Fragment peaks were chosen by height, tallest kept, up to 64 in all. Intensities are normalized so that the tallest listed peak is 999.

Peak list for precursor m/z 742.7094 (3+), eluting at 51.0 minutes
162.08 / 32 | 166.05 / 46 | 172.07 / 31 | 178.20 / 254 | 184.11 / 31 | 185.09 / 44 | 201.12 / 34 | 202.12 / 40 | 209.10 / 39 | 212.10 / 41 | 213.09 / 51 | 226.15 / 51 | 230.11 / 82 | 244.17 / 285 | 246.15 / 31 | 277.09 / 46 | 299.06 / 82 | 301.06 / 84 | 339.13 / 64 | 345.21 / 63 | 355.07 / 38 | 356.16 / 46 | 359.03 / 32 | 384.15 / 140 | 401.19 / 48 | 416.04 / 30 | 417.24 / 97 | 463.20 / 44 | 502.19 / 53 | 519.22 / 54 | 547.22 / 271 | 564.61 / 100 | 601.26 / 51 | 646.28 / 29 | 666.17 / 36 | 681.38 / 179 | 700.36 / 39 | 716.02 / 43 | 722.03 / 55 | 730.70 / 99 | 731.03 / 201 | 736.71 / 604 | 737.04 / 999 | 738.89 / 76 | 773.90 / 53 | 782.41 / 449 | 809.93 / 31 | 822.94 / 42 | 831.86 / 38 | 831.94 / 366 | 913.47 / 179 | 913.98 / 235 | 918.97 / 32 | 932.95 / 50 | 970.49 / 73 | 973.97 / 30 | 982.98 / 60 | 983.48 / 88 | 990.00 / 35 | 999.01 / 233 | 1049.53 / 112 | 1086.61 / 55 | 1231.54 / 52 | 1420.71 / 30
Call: QTGNYVSDAFNRAKETVTPK (99%)
Precursor mass error: -0.6 ppm; Explained intensity: 70%; Protein: Uncharacterized protein (LOC112289950, A9SU25); Location: 170-189; Organism: Physcomitrium patens
Annotation:
GN internal	172.07
TV internal	201.12
a(2)	202.12
b(2)-H2O	212.10
b(2)-NH3	213.09
y(2)-H2O	226.15
b(2)	230.11
y(2)	244.17
y(3)	345.21
b(4)-NH3	384.15
b(5)-NH3	547.22
b(6)-NH3	646.28
y(12)++	681.38
parent-H2O+++	736.71
parent-NH3+++	737.04
y(13)++	738.89
y(14)-NH3++	773.90
y(14)++	782.41
y(15)-H2O++	822.94
y(15)++	831.94
y(16)++	913.47
y(16)++ iso1	913.98
b(17)-NH3++	932.95
y(17)++	970.49
b(18)-H2O++	982.98
b(18)-H2O++ iso1	983.48
y(18)-H2O++	990.00
y(18)++	999.01
y(19)++	1049.53

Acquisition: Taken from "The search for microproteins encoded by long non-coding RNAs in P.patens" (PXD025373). The sample originates from Physcomitrium patens. Sample conditions: material: gametophore; extract: endogenous peptides. Note that the peptides were measured with no protease digestion. Spectra from Q Exactive HF, fragmentation method HCD.